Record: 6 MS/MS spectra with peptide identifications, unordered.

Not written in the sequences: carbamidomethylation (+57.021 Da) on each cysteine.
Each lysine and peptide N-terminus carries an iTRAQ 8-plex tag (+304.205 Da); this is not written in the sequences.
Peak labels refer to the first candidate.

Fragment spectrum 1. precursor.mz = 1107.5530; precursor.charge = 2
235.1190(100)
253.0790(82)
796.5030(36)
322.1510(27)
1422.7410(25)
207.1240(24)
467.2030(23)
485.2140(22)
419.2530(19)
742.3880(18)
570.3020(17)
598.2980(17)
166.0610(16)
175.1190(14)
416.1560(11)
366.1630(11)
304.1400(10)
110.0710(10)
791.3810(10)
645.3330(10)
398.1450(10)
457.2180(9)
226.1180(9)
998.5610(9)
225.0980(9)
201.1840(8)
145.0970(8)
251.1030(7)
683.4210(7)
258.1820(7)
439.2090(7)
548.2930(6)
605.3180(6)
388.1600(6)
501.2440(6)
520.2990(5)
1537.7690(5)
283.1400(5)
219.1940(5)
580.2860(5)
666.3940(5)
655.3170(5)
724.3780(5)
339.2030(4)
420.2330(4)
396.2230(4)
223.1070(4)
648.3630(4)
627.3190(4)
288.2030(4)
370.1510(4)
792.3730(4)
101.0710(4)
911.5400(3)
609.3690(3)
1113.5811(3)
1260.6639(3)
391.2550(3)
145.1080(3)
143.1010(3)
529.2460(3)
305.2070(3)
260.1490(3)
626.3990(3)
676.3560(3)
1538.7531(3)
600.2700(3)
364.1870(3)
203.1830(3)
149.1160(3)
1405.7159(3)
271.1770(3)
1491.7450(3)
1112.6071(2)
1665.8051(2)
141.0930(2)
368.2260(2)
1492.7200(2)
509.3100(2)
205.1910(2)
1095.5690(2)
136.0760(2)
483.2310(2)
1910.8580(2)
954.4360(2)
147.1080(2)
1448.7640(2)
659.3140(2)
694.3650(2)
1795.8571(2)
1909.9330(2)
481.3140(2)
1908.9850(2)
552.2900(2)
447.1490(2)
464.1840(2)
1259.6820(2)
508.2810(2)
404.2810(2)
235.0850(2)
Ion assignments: 796.5030 = y7+ | 1422.7410 = y12+ | 419.2530 = b1+ | 175.1190 = y1+ | 791.3810 = b5+ | 998.5610 = y9+ | 683.4210 = y6+ | 548.2930 = b2+ | 605.3180 = b3+ | 520.2990 = a2+ | 1537.7690 = y13+ | 283.1400 = int GPQ | 666.3940 = y6-NH3+ | 339.2030 = int PQI | 396.2230 = int IGPQ | 648.3630 = a4+ | 288.2030 = y2+ | 101.0710 = imm. Q | 911.5400 = y8+ | 609.3690 = y5-NH3+ | 391.2550 = a1+ | 626.3990 = y5+ | 676.3560 = b4+ | 1405.7159 = y12-NH3+ | 271.1770 = y2-NH3+ | 1112.6071 = y10+ | 1665.8051 = y15+ | 1095.5690 = y10-NH3+ | 136.0760 = imm. Y | 954.4360 = b6+ | 1259.6820 = y11+
Interpretation: NEGADYFNSDIGPQILR selected as M+1
How sure: probable, 90%
Runners-up: none
Source protein: Ribulose bisphosphate carboxylase large chain (rbcL, Q9TK52)

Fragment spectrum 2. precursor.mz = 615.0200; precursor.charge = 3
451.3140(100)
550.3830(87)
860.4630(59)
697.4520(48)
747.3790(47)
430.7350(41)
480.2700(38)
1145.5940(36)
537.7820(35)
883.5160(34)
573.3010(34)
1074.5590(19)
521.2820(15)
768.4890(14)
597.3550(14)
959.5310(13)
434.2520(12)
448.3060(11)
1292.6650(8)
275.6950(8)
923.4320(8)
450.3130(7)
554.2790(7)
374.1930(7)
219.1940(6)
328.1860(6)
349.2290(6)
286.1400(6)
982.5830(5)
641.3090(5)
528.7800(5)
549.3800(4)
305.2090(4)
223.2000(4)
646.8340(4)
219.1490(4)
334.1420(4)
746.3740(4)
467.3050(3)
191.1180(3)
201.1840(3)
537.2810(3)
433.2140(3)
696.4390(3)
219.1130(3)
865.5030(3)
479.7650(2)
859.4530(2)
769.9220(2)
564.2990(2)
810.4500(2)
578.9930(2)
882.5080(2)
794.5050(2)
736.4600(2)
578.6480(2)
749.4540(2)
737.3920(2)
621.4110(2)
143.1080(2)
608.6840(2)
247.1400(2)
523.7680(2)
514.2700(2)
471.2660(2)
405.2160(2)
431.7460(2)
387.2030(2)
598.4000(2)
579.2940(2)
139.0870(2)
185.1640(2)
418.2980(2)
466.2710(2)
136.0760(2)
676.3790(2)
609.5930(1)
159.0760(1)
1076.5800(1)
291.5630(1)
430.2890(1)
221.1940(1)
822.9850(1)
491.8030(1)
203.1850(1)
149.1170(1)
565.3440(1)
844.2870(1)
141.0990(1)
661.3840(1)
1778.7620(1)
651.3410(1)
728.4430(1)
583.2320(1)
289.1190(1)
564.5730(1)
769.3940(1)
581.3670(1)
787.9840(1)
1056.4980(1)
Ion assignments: 451.3140 = y1+ | 550.3830 = y2+ | 860.4630 = b5+ | 697.4520 = y3+ | 747.3790 = b4+ | 1145.5940 = b8+ | 883.5160 = y5+ | 1074.5590 = b7+ | 521.2820 = b2+ | 768.4890 = y4+ | 959.5310 = b6+ | 434.2520 = b1+ | 1292.6650 = b9+ | 275.6950 = y2++ | 554.2790 = int PELVD | 328.1860 = int LVD | 349.2290 = y3++ | 286.1400 = int VDA | 982.5830 = y6+ | 305.2090 = cleaved tag | 191.1180 = int AF-CO | 219.1130 = int AF | 865.5030 = y5-H2O+ | 608.6840 = precursor-H2O+++ | 661.3840 = y9++
Interpretation: ESPELVDAFVK selected as M+1
How sure: secure, 99%
Runners-up: none
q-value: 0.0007; Source protein: Uroporphyrinogen decarboxylase (hemE, B7GB77)

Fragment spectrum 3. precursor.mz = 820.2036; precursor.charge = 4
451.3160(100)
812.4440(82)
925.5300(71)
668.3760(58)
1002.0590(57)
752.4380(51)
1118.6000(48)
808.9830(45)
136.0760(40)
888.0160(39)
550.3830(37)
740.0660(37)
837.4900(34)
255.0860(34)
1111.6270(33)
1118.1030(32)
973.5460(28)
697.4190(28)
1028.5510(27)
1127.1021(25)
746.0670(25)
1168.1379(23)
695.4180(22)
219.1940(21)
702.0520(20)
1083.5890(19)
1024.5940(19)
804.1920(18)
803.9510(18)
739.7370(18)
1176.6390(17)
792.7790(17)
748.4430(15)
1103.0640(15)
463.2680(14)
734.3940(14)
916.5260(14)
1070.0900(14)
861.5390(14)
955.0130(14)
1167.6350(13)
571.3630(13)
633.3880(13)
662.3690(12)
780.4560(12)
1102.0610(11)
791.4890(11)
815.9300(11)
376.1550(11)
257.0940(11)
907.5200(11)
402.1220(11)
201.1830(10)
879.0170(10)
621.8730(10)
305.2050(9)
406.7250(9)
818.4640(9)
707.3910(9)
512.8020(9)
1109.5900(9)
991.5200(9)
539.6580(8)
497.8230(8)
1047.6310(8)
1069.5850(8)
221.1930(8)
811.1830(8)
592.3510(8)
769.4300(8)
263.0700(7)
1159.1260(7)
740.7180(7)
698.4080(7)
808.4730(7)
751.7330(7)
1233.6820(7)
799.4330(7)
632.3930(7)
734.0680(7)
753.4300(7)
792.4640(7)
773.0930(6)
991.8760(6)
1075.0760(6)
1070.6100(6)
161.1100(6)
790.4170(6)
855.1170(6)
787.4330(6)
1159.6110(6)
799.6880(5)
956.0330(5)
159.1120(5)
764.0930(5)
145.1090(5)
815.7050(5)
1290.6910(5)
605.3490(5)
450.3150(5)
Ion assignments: 451.3160 = y1+ | 812.4440 = y4+ | 925.5300 = y5+ | 1002.0590 = b14++ | 752.4380 = b8++ | 1118.6000 = b16-NH3++ | 808.9830 = b9++ | 136.0760 = imm. Y | 888.0160 = b11++ | 550.3830 = y2+ | 837.4900 = b10++ | 1111.6270 = y7+ | 1118.1030 = b16-H2O++ | 973.5460 = b13++ | 697.4190 = y3+ | 1127.1021 = b16++ | 1168.1379 = b17-H2O++ M+1 | 695.4180 = b7++ | 1083.5890 = b15++ | 1024.5940 = y6+ | 803.9510 = precursor-CH4SO++++ | 1176.6390 = b17++ | 748.4430 = y4-CH4SO+ | 463.2680 = y5++ | 916.5260 = b12++ | 1167.6350 = b17-H2O++ | 571.3630 = b5++ | 376.1550 = int LDM[Oxidation] | 907.5200 = y5-H2O+ | 879.0170 = b11-H2O++ | 406.7250 = y4++ | 512.8020 = y6++ | 497.8230 = b4++ | 1047.6310 = y7-CH4SO+ | 263.0700 = int DM[Oxidation] | 1075.0760 = b15-NH3++ | 815.7050 = precursor-NH3++++ | 1290.6910 = b19++
Interpretation: KSGIFTFNLGTGNGYSVLDM[Oxidation]VK selected as M+1
How sure: secure, 99%
Runners-up: none
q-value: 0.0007; Source protein: UDP-glucose 4-epimerase (PTTT1_LOCUS38702, A0A8J9SSP5)

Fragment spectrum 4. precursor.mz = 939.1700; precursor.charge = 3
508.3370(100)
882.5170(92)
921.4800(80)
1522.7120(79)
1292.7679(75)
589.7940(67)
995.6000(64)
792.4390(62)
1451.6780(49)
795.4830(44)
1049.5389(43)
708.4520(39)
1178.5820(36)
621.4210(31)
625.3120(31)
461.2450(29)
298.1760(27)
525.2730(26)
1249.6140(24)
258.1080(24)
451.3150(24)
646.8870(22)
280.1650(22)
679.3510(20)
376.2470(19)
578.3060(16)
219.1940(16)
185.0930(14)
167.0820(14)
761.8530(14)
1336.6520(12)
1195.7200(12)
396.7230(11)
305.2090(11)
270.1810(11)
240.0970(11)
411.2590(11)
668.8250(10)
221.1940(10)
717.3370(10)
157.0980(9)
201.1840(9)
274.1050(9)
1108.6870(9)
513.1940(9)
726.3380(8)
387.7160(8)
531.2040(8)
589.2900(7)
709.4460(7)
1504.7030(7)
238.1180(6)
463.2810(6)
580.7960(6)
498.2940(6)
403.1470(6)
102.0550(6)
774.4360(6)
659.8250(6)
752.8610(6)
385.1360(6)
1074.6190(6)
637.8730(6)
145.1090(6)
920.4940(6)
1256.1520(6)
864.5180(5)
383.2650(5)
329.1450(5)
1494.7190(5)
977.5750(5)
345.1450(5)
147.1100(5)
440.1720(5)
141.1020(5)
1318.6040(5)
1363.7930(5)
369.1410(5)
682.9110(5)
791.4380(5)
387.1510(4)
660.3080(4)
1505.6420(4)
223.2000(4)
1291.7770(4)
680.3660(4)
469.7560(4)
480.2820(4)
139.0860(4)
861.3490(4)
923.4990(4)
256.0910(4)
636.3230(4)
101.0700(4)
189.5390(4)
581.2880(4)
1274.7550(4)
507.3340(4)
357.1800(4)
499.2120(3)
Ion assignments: 508.3370 = y2+ | 882.5170 = y6+ | 921.4800 = b6+ | 1522.7120 = b12+ | 1292.7679 = y10+ | 995.6000 = y7+ | 792.4390 = b5+ | 1451.6780 = b11+ | 795.4830 = y5+ | 1049.5389 = b7+ | 708.4520 = y4+ | 1178.5820 = b8+ | 621.4210 = y3+ | 298.1760 = int PSI | 1249.6140 = b9+ | 258.1080 = int EQ | 451.3150 = y1+ | 646.8870 = y10++ | 280.1650 = int PSI-H2O | 679.3510 = b4+ | 376.2470 = b1+ | 578.3060 = b3+ | 185.0930 = int PS | 167.0820 = int PS-H2O | 1336.6520 = b10+ | 1195.7200 = y9+ | 305.2090 = cleaved tag | 240.0970 = int EQ-H2O | 411.2590 = int PSIL | 157.0980 = int PS-CO | 1108.6870 = y8+ | 1504.7030 = b12-H2O+ | 463.2810 = b2+ | 498.2940 = int PSILS | 403.1470 = int EASD | 102.0550 = imm. E | 774.4360 = b5-H2O+ | 329.1450 = int QEA | 1494.7190 = a12+ | 1363.7930 = y11+ | 369.1410 = int EQE-H2O | 387.1510 = int EQE | 101.0700 = imm. Q | 1274.7550 = y10-H2O+
Interpretation: ASDTLEQEASDAPSILSSSLGK selected as M+1
How sure: secure, 99%
Runners-up: none
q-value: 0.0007; Source protein: Uncharacterized protein (PHATRDRAFT_47811, B7G500)

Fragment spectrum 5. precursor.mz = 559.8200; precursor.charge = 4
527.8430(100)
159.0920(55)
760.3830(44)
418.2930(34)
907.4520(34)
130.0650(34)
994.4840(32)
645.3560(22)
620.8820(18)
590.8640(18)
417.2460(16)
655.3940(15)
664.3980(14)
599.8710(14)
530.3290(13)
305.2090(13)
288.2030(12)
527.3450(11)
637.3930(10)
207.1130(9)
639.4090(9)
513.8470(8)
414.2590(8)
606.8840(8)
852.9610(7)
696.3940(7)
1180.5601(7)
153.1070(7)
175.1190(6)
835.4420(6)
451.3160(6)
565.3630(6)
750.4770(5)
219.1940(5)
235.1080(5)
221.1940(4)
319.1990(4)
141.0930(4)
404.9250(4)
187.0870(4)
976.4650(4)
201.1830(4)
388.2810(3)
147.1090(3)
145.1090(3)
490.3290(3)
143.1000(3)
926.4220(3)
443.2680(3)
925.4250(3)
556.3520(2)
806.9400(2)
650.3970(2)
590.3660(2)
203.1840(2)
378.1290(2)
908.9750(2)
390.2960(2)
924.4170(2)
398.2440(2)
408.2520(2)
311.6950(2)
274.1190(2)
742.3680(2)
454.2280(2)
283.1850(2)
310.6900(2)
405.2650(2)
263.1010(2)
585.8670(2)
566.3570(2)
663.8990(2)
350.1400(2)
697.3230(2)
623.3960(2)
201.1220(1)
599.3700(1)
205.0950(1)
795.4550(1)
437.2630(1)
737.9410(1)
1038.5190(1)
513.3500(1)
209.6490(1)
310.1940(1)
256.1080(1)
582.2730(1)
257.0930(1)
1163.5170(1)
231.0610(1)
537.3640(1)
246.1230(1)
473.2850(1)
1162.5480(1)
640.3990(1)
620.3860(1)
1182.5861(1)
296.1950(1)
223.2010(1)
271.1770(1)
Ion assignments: 527.8430 = b4++ | 159.0920 = imm. W | 760.3830 = y6+ | 418.2930 = b1+ | 907.4520 = y7+ | 994.4840 = y8+ | 645.3560 = y5+ | 620.8820 = b5++ | 417.2460 = y3+ | 655.3940 = b6-H2O++ | 664.3980 = b6++ | 530.3290 = y4+ | 288.2030 = y2+ | 637.3930 = int FGK | 207.1130 = int SF-CO | 852.9610 = b9++ | 1180.5601 = y9+ | 175.1190 = y1+ | 835.4420 = y11++ | 565.3630 = b2+ | 235.1080 = int SF | 976.4650 = y8-H2O+ | 490.3290 = int GK | 806.9400 = y10++ | 378.1290 = int FDD | 908.9750 = y12++ | 390.2960 = a1+ | 274.1190 = int WS | 742.3680 = y6-H2O+ | 454.2280 = y7++ | 263.1010 = int FD | 205.0950 = int FG | 795.4550 = b8++ | 737.9410 = b7++ | 256.1080 = int WS-H2O | 582.2730 = y9-NH3++ | 231.0610 = int DD | 537.3640 = a2+ | 246.1230 = int WS-CO | 1162.5480 = y9-H2O+ | 271.1770 = y2-NH3+
Interpretation: LFGKWSFDDIEIR selected as M+2
How sure: secure, 99%
Runners-up: none
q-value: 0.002; Source protein: Small ribosomal subunit protein uS7 domain-containing protein (PHATRDRAFT_29097, B7G544)

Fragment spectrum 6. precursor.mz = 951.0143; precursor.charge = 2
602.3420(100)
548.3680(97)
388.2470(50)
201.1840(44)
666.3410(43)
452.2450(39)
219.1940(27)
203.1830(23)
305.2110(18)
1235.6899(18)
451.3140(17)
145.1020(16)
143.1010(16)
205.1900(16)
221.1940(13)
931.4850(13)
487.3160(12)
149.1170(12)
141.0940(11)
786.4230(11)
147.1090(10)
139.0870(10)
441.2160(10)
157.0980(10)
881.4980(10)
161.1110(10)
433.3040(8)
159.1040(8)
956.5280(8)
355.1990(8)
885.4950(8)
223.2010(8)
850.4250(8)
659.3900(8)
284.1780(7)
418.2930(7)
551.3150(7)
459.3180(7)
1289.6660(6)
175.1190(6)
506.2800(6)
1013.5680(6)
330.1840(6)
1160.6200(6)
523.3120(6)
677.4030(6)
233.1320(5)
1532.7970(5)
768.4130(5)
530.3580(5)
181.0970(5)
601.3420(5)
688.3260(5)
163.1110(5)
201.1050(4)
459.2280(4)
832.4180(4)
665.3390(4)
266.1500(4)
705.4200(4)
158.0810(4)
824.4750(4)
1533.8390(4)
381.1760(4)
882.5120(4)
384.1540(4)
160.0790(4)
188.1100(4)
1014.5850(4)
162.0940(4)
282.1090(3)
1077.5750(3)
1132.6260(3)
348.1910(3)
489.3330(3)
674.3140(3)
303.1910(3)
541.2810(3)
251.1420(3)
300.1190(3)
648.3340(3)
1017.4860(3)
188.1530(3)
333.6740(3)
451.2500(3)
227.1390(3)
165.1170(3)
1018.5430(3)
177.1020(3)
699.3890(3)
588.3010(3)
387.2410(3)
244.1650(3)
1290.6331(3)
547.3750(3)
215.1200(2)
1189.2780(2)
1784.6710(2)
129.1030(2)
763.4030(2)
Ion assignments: 602.3420 = b3-CH4SO+ | 548.3680 = y2+ | 666.3410 = b3+ | 452.2450 = b1+ | 305.2110 = cleaved tag | 1235.6899 = y9+ | 451.3140 = y1+ | 931.4850 = b6-H2O+ | 487.3160 = b2-CH4SO+ | 786.4230 = b5-CH4SO+ | 881.4980 = y5+ | 433.3040 = y1-H2O+ | 956.5280 = b7-CH4SO+ | 355.1990 = int PSVA | 885.4950 = b6-CH4SO+ | 850.4250 = b5+ | 551.3150 = b2+ | 1289.6660 = b10-CH4SO+ | 1160.6200 = b9-CH4SO+ | 523.3120 = a2+ | 677.4030 = y3+ | 530.3580 = y2-H2O+ | 832.4180 = b5-H2O+ | 824.4750 = y4+ | 282.1090 = int DPS-H2O | 300.1190 = int DPS | 648.3340 = b3-H2O+ | 763.4030 = b4+
Interpretation: M[Oxidation]VDPSVAGFQ[Deamidated]PK
How sure: secure, 99%
Runners-up: none
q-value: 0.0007; Source protein: Carbamoyl phosphate synthase arginine-specific large chain (PHATRDRAFT_24195, B7GEG8)

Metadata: The sample was taken from Phaeodactylum tricornutum. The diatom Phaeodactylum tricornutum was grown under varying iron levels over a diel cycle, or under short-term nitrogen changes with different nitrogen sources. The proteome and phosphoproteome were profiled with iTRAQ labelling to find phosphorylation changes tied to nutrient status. Trypsin digestion, iTRAQ 8-plex labelling, fractionation, IMAC phosphopeptide enrichment for phospho runs, LC-MS/MS on LTQ Orbitrap Velos or Velos Pro. Enzymatic digestion was performed using trypsin. Instrument = LTQ Orbitrap Velos.